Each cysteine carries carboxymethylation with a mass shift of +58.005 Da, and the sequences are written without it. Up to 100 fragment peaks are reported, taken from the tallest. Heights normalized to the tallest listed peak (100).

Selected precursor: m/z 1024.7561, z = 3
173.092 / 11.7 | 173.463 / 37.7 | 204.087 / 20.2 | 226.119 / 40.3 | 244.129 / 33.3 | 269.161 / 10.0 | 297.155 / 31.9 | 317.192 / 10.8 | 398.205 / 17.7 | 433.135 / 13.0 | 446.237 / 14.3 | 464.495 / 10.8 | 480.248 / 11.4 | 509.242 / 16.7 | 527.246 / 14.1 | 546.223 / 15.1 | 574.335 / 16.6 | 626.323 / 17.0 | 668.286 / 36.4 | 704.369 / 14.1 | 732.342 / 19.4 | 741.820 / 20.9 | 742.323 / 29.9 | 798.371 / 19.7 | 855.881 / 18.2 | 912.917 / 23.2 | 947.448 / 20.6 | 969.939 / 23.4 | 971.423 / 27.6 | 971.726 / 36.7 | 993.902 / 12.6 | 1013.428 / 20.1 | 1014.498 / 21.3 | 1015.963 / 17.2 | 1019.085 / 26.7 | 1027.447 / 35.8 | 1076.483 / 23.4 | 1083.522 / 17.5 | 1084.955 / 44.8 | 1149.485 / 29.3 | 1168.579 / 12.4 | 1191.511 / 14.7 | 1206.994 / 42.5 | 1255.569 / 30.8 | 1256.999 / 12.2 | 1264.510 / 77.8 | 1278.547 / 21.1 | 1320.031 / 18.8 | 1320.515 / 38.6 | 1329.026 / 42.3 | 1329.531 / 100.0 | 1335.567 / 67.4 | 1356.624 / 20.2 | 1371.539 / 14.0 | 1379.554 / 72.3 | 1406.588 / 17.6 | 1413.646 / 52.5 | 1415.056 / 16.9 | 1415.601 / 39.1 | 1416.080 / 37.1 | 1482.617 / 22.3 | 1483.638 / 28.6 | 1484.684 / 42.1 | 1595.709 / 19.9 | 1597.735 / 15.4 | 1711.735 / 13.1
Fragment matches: 317.192 is y3, 446.237 is y4, 574.335 is y5, 947.448 is y8, 1076.483 is y9, 1191.511 is y10, 1278.547 is y11, 1335.567 is y12, 668.286 is y12(2+), 1482.617 is y13, 741.820 is y13(2+), 1595.709 is y14, 798.371 is y14(2+), 855.881 is y15(2+), 969.939 is y17(2+), 1027.447 is y18(2+), 1084.955 is y19(2+), 1149.485 is y20(2+), 1206.994 is y21(2+), 1264.510 is y22(2+), 1329.026 is y23(2+), 1379.554 is y24(2+), 1415.056 is y25(2+), 244.129 is b3, 1320.031 is y23-H2O(2+), 1320.515 is y23-NH3(2+), 226.119 is b3-H2O, 297.155 is b4-H2O, 398.205 is b5-H2O, 527.246 is b6-H2O, 1019.085 is p-NH3(3+), 173.092 is internal-AT, 742.323 is y13(2+) isotope, 1329.531 is y23(2+) isotope
Ranked matches:
* AATATEDDEDDDIDLFGSDEEEDKEAAR 99%
Chemical formula: C123H186N32O60 | Bond coverage: 20 of 27 | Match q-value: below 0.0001 | Precursor neutral mass: 3071.246 Da | Residues the ladder does not order: A1-T3, D12-I13, E21-D23, A26-R28

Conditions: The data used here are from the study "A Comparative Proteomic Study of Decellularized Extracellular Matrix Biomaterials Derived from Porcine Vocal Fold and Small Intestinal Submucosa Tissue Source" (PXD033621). Species of origin: Sus scrofa. Sample conditions: material: vocal fold; treatment: decellularized. Proteins were digested with trypsin. Instrument for these spectra: Orbitrap Fusion.